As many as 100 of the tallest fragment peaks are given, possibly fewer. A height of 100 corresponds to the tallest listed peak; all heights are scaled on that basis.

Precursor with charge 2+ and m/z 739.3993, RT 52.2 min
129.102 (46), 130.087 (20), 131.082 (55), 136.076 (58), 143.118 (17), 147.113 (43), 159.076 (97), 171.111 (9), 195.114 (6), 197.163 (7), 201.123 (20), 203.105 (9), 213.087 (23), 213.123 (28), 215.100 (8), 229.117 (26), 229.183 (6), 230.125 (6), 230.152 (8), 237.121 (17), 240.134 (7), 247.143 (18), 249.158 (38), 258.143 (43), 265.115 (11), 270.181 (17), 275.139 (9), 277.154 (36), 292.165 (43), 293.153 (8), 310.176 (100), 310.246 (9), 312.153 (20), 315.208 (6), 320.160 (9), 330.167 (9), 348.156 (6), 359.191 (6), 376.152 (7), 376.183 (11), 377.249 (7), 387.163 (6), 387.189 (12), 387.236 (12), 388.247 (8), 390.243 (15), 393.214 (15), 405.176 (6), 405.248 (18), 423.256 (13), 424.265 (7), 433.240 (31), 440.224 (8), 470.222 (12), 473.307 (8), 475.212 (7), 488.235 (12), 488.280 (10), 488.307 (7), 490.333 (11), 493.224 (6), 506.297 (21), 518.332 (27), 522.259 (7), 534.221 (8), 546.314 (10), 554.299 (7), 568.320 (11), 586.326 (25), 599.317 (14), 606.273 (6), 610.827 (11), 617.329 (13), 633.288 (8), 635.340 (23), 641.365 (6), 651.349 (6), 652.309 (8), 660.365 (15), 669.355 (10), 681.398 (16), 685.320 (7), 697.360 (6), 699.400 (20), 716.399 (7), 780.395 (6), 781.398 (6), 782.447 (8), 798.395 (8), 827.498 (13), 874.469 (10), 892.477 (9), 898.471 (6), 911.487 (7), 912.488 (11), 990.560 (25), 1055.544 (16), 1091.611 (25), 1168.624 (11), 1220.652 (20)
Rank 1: SAVETYKLYIYK (high)
Modified residues: none
Theoretical neutral mass: 1476.7864 Da
Backbone bonds with an ion: 10 of 11
Neutral mass: 1476.784 Da
Annotation:
129.102,y1-H2O
130.087,y1-NH3
131.082,a2
136.076,imm. Y
143.118,int AV-CO
147.113,y1
159.076,b2
171.111,int AV
201.123,int VE-CO
229.117,int VE
230.152,a3
237.121,int TY-CO
240.134,b3-H2O
249.158,int LY-CO
258.143,b3
265.115,int TY
277.154,int LY
292.165,y2-H2O
293.153,y2-NH3
310.176,y2
312.153,int VET-H2O
330.167,int VET
359.191,a4
387.189,b4
393.214,int TYK
405.248,y3-H2O
423.256,y3
470.222,b5-H2O
488.235,b5
506.297,int TYKL
518.332,int KLYI
546.314,y8(2+)
586.326,y4
610.827,y9(2+)
633.288,b6-H2O
651.349,y10-H2O(2+)
660.365,y10(2+)
699.400,y5
827.498,y6
874.469,b8-H2O
892.477,b8
990.560,y7
1055.544,b9
1091.611,y8
1168.624,b10
1220.652,y9

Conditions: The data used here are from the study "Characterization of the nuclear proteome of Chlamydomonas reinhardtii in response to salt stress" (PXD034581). The biological source of the sample is Chlamydomonas reinhardtii. The protease here was trypsin. Data acquired on maXis.